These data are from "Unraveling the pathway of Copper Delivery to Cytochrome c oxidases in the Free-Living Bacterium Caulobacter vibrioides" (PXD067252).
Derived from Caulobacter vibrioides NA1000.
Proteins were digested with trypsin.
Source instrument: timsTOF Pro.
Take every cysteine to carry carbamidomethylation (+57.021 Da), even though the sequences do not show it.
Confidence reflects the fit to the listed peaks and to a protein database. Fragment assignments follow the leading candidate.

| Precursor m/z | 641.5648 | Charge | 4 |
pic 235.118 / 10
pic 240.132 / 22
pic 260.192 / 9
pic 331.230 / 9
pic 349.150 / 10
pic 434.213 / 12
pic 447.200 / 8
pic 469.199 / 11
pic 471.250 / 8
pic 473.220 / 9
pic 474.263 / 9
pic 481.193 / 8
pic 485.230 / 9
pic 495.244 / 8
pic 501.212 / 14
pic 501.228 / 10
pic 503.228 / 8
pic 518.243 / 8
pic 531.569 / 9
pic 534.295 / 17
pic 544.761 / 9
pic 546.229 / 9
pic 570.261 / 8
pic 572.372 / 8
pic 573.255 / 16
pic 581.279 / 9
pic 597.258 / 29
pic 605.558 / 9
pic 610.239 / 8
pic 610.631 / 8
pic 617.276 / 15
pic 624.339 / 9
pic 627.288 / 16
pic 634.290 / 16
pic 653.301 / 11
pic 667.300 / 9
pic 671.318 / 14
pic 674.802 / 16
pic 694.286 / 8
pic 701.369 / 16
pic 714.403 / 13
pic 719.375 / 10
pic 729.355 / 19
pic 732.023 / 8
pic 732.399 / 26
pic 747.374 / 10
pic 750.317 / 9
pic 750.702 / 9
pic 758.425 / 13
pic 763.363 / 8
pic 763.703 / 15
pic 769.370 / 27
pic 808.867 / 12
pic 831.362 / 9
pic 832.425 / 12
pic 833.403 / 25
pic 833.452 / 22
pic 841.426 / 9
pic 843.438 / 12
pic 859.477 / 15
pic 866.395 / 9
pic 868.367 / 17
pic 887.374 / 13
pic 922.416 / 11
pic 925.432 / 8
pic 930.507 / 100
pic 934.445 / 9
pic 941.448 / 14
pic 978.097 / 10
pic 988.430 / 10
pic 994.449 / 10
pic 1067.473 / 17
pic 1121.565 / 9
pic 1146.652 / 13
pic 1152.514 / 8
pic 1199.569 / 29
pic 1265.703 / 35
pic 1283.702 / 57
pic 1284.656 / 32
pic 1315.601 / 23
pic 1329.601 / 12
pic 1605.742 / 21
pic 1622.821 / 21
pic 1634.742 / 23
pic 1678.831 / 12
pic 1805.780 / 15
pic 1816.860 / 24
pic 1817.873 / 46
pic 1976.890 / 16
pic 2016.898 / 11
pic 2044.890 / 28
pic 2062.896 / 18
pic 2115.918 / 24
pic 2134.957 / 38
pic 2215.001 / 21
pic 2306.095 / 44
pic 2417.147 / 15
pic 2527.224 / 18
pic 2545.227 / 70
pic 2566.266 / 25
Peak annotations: 240.132: b(2)-H2O; 260.192: y(2); 331.230: y(3); 469.199: b(5)-H2O; 501.212: internal PTCAA; 534.295: y(10)(2+); 544.761: b(10)(2+); 572.372: y(6); 634.290: b(6); 719.375: a(7); 729.355: b(7)-H2O; 732.399: y(7); 747.374: b(7); 769.370: y(22)(3+); 808.867: b(15)-NH3(2+); 833.452: y(8); 930.507: y(9); 941.448: b(9); 1067.473: b(20)(2+); 1152.514: b(22)(2+); 1605.742: y(15)-NH3; 1622.821: y(15); 1816.860: y(17); 1817.873: y(17)+i; 2044.890: b(19)-H2O; 2062.896: b(19); 2115.918: b(20)-H2O; 2215.001: b(21)-H2O; 2306.095: y(22); 2417.147: b(23)
Possible identities:
* EKGGDFIHGFTYSGHPTCAAVALK [very high, 99%]
Modifications: only the fixed ones; Molecular formula: C115H171N31O34S; Theoretical neutral mass: 2562.2325 Da; Precursor mass error: -1.0 ppm; Intensity explained: 38%; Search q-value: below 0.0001; Protein match: Acetyl ornithine aminotransferase (CCNA_03233, A0A0H3CBV1); Residues the ladder does not order: E1-K2, G3-F6, H8-G9, T11-G14